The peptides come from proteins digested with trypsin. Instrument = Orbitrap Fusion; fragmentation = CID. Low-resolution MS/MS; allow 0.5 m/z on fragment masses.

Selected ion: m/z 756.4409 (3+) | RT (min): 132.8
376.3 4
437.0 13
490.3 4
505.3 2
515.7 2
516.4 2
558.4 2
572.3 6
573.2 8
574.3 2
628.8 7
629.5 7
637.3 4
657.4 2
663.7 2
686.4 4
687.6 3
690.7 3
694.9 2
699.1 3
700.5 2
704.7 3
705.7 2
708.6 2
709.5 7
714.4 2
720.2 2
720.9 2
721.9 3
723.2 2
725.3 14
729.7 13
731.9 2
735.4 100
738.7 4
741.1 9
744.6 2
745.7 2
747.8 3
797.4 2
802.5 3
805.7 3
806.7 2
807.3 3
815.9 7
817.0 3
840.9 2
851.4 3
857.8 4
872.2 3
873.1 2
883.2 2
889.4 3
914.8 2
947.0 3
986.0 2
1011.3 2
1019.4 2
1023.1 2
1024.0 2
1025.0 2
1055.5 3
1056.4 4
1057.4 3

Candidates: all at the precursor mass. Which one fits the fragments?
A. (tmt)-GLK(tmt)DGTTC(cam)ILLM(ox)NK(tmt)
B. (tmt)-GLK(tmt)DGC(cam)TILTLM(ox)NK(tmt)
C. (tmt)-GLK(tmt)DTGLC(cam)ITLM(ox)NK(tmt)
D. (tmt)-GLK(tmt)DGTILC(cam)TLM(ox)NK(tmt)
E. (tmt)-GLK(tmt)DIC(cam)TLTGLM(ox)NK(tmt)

Choice D, (tmt)-GLK(tmt)DGTILC(cam)TLM(ox)NK(tmt). Matched b and y ions: 9 for A, 10 for B, 12 for C, 14 for D and 11 for E.

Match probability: 99%
Ion assignments:
  376.3 y1
  490.3 y2
  637.3 y3
  851.4 y5
  437.0 b4^2+
  729.7 a3